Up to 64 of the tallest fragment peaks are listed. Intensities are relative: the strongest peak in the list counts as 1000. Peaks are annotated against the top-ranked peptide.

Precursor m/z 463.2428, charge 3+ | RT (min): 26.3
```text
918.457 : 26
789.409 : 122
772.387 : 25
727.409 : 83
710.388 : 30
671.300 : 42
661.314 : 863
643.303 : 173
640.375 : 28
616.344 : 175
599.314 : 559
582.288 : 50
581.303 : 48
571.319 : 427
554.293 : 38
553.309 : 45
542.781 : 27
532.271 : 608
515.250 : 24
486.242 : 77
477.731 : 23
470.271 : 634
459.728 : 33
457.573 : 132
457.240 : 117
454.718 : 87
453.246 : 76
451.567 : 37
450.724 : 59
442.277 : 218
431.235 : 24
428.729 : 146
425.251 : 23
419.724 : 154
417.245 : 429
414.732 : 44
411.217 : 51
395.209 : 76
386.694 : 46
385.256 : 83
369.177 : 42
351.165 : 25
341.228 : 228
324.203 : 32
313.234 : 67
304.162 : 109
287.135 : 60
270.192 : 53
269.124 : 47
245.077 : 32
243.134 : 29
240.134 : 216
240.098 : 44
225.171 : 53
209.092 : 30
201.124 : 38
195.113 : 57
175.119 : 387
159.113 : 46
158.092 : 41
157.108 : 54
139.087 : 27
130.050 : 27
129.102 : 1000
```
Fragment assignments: 175.12 y1 +R, 304.16 y2 +E, 417.25 y3 +L, 532.27 y4 +D, 661.31 y5 +E, 789.41 y6 +K, 395.21 y6(2+), 918.46 y7 +E, 459.73 y7(2+), 270.19 b2 +RL, 341.23 b3 +A, 470.27 b4 +E, 599.31 b5 +E, 727.41 b6 +K, 428.73 b7(2+) +E, 486.24 b8(2+) +D, 542.78 b9(2+) +L, 157.11 y1-18, 158.09 y1-17, 287.14 y2-17, 515.25 y4-17, 643.30 y5-18, 772.39 y6-17, 386.69 y6-17(2+), 450.72 y7-18(2+), 324.20 b3-17, 453.25 b4-17, 581.30 b5-18, 582.29 b5-17, 710.39 b6-17, 419.72 b7-18(2+), 477.73 b8-17(2+), 313.23 a3, 442.28 a4, 571.32 a5, 457.24 p-18(3+), 243.13 int(LE), 245.08 int(ED), 457.57 p-18(3+) M+1
Likeliest peptide: RLAEEKEDLER
Confidence: confident, 99%
Also possible: none in contention
Modified residues: none | Molecular formula: C57H98N18O22 | Bonds covered: 9 of 10 | Species: Marchantia polymorpha | Measured neutral mass: 1386.707 Da | Order not fixed by the main ion series: R1-L2

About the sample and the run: The sample was taken from Marchantia polymorpha. Digested with trypsin. Setup: Orbitrap Exploris 480, HCD.